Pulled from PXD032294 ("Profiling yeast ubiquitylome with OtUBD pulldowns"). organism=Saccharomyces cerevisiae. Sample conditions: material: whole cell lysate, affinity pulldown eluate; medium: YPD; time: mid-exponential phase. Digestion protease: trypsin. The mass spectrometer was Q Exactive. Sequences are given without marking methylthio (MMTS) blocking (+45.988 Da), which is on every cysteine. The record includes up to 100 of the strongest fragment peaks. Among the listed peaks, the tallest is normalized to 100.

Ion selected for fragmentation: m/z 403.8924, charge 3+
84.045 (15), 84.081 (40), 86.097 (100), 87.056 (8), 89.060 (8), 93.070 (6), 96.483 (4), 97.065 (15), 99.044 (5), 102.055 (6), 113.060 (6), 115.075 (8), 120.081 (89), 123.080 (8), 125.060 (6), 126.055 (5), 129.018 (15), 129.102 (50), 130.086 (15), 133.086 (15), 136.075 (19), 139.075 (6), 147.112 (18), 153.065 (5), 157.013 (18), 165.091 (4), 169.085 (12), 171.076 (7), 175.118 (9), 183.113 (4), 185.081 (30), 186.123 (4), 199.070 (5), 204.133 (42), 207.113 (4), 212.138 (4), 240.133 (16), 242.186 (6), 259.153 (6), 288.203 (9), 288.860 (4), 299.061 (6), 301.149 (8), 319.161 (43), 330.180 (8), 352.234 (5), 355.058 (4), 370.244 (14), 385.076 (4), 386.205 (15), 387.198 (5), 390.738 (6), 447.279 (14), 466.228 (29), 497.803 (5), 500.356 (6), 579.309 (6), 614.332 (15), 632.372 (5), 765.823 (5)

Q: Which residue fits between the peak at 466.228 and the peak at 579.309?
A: The separation is 113.081, consistent with leucine or isoleucine (L/I) at residue mass 113.084.

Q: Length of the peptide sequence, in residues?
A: 10 amino acid residues.

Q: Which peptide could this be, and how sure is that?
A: KLQFNLFDGK
Certainty: very high

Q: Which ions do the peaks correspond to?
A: y1 (147.112), y2 (204.133), y3 (319.161), y4 (466.228), y5 (579.309), b2 (242.186), b3 (370.244), y1-H2O (129.102), y1-NH3 (130.086), y2-H2O (186.123), y3-H2O (301.149), b3-H2O (352.234), b5-NH3 (614.332), Q-NH3 immonium (84.045), K-NH3 immonium (84.081), L/I immonium (86.097), N immonium (87.056), F immonium (120.081)

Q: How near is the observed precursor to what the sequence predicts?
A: By calculation the m/z is 403.8924, which means an error of 0.0 ppm.

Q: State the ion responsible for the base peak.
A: The signal at m/z 86.097 is annotated L/I immonium: the immonium ion of leucine or isoleucine.